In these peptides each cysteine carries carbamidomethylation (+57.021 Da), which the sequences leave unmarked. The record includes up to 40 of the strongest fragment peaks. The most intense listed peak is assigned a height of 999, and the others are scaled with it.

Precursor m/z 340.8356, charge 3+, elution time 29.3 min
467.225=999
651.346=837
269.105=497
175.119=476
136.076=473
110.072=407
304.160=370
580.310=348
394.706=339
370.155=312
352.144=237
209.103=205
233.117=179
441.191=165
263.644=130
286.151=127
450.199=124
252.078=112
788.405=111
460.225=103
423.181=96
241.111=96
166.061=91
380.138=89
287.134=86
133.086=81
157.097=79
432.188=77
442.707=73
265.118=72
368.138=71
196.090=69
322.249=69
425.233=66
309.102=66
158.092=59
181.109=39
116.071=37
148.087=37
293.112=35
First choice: TMHAIYER
Confidence: 99%
Modified residues: none
Chemical formula: C44H69N13O13S
Calculated mass: 1019.4859 Da
Precursor mass error: -0.9 ppm
Explained intensity: 83%
Marked peaks:
467.225=999 <y3>
651.346=837 <y5>
269.105=497 <int. MH>
175.119=476 <y1>
136.076=473 <imm. Y>
110.072=407 <imm. H>
304.160=370 <y2>
580.310=348 <y4>
394.706=339 <y6²⁺>
370.155=312 <b3>
352.144=237 <b3-H2O>
209.103=205 <int. HA>
233.117=179 <unassigned>
441.191=165 <b4>
263.644=130 <unassigned>
286.151=127 <y2-H2O>
450.199=124 <y3-NH3>
252.078=112 <unassigned>
788.405=111 <y6>
460.225=103 <y7²⁺>
423.181=96 <b4-H2O>
241.111=96 <int. MH-CO>
166.061=91 <unassigned>
380.138=89 <unassigned>
287.134=86 <y2-NH3>
133.086=81 <unassigned>
157.097=79 <unassigned>
432.188=77 <unassigned>
442.707=73 <unassigned>
265.118=72 <int. YE-CO>
368.138=71 <unassigned>
196.090=69 <unassigned>
322.249=69 <unassigned>
425.233=66 <unassigned>
309.102=66 <unassigned>
158.092=59 <y1-NH3>
181.109=39 <int. HA-CO>
116.071=37 <unassigned>
148.087=37 <unassigned>
293.112=35 <int. YE>

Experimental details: Source species: Homo sapiens. Fragmented using HCD.